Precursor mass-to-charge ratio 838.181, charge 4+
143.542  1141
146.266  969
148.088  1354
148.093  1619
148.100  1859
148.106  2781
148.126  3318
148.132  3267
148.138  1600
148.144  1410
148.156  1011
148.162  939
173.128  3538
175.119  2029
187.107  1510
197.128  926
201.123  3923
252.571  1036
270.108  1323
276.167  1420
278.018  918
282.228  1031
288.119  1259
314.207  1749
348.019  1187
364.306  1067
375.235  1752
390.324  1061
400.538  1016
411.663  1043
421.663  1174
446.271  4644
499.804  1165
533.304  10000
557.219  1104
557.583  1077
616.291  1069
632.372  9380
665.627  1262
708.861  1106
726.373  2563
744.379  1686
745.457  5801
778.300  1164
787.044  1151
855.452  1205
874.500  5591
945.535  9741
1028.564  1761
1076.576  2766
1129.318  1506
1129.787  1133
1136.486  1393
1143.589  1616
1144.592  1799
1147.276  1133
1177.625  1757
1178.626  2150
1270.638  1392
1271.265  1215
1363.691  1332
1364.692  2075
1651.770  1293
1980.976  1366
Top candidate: SLIEDSVGKVDVGSTLVESAGETMAEIVSAVTR (99%)
Mods: none; Molecular formula: C141H241N37O54S; Measured neutral mass: 3348.695 Da
Fragment ions: 175.119 (y1); 276.167 (y2); 375.235 (y3); 446.271 (y4); 533.304 (y5); 632.372 (y6); 745.457 (y7); 874.500 (y8); 945.535 (y9); 1076.576 (y10); 1177.625 (y11); 1363.691 (y13); 201.123 (b2); 314.207 (b3); 744.379 (b7); 1028.564 (b10); 1143.589 (b11); 708.861 (y14-H2O++); 726.373 (b7-H2O); 173.128 (a2); 187.107 (int. SV); 270.108 (int. ESA-H2O); 288.119 (int. ESA); 1144.592 (b11 M+1); 1178.626 (y11 M+1); 1364.692 (y13 M+1)

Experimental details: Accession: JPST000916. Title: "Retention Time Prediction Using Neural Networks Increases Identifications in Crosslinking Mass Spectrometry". The sample is from Escherichia coli. Experimental condition: material: Fanconi anaemia monoubiquitin ligase complex; extract: SCX fractionation; fraction: SCX 25 to 28. Proteolysis was carried out with trypsin. Note that the instrument was Q Exactive.